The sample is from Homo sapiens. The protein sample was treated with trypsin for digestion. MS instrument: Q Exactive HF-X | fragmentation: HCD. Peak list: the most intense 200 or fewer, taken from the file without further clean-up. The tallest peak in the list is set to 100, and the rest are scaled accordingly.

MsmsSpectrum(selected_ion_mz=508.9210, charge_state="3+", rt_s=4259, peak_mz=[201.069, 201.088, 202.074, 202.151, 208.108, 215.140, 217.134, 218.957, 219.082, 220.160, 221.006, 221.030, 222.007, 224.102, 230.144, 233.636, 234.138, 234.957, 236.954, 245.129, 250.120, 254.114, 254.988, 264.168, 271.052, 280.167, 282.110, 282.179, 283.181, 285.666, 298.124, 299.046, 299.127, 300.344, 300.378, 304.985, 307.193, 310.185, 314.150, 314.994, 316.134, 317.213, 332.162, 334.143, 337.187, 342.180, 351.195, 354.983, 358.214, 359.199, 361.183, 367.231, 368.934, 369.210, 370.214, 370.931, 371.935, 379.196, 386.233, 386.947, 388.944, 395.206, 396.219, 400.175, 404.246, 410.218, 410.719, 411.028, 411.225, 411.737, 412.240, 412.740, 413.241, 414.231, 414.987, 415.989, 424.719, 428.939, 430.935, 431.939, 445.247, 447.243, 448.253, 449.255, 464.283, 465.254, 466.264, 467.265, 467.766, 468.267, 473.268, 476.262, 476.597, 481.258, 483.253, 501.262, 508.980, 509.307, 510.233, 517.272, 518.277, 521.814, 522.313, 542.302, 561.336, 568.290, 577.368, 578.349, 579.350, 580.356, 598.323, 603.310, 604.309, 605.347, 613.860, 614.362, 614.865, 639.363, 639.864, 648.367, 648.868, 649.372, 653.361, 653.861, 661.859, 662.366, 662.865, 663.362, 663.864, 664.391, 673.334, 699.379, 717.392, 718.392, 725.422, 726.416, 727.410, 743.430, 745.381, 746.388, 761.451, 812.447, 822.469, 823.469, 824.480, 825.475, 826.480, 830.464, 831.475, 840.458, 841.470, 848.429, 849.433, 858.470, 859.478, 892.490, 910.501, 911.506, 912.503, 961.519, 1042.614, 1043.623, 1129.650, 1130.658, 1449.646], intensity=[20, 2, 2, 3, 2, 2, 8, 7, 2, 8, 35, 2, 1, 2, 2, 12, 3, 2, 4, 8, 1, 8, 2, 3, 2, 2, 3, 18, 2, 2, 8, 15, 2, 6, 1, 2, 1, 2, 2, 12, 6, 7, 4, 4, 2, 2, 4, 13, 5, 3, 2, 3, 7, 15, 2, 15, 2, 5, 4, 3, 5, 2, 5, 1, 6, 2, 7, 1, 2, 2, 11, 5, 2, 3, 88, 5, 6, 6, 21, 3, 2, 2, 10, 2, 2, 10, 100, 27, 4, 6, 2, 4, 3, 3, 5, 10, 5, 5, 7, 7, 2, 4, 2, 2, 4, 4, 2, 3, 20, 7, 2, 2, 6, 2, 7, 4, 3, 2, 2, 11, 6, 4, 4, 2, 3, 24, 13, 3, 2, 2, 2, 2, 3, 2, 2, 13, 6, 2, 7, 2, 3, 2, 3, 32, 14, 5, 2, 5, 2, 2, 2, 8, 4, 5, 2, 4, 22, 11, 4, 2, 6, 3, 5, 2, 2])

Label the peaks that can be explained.
282.18 y2+ +MK[+4.0251]; 369.21 y3+ +S; 466.26 y4+ +P; 233.64 y4++; 579.35 y5+ +L; 726.42 y6+ +F; 823.47 y7+ +P; 412.24 y7++; 910.50 y8+ +S; 1042.61 y9+ +K[+4.0251]; 521.81 y9++; 1129.65 y10+ +S; 613.86 y11++ +P; 299.05 b2+ +MS[+79.9663]; 400.18 b7++; 264.17 y2-H2O+; 448.25 y4-H2O+; 561.34 y5-H2O+; 892.49 y8-H2O+; 447.24 y8-NH3++; 605.35 y11-NH3++; 648.37 y12-H3PO4++; 201.07 b2-H3PO4+; 298.12 b3-H3PO4+; 517.27 b5-H3PO4+; 604.31 b6-H3PO4+; 848.43 b8-H3PO4+; 424.72 b8-H3PO4++; 961.52 b9-H3PO4+; 481.26 b9-H3PO4++; 271.05 a2+; 476.26 precursor-H3PO4+++; 202.15 SK[+4.0251]-H2O internal; 217.13 PF-CO internal; 219.08 SM internal; 220.16 SK[+4.0251] internal; 245.13 PF internal; 307.19 SK[+4.0251]S internal; 314.15 SPF-H2O internal; 316.13 PSM internal; 317.21 PSK[+4.0251] internal; 332.16 SPF internal; 358.21 PFL internal; 404.25 PSK[+4.0251]S internal; 445.25 SPFL internal; 464.28 K[+4.0251]SPF internal; 673.33 PFLPSM internal; 202.07 b2-H3PO4+ iso1; 234.14 y4++ iso1; 283.18 y2+ iso1; 299.13 b3-H3PO4+ iso1; 370.21 y3+ iso1; 412.74 y7++ iso1; 413.24 y7++ iso2; 449.26 y4-H2O+ iso1; 467.27 y4+ iso1; 468.27 y4+ iso2; 476.60 precursor-H3PO4+++ iso1; 518.28 b5-H3PO4+ iso1; 522.31 y9++ iso1; 580.36 y5+ iso1; 614.36 y11++ iso1; 614.87 y11++ iso2; 648.87 y12-H3PO4++ iso1; 649.37 y12-H3PO4++ iso2; 824.48 y7+ iso1; 849.43 b8-H3PO4+ iso1; 911.51 y8+ iso1; 912.50 y8+ iso2; 1043.62 y9+ iso1; 1130.66 y10+ iso1

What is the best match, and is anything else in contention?
- MS[+79.9663]PSK[+4.0251]SPFLPSMK[+4.0251] - 0.99

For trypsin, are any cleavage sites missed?
There are none.

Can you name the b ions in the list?
b2 and b7.

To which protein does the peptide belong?
AT-rich interactive domain-containing protein 1B (ARID1B, Q8NFD5), residues 1637 to 1649.

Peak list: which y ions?
y2, y3, y4, y5, y6, y7, y8, y9, y10 and y11.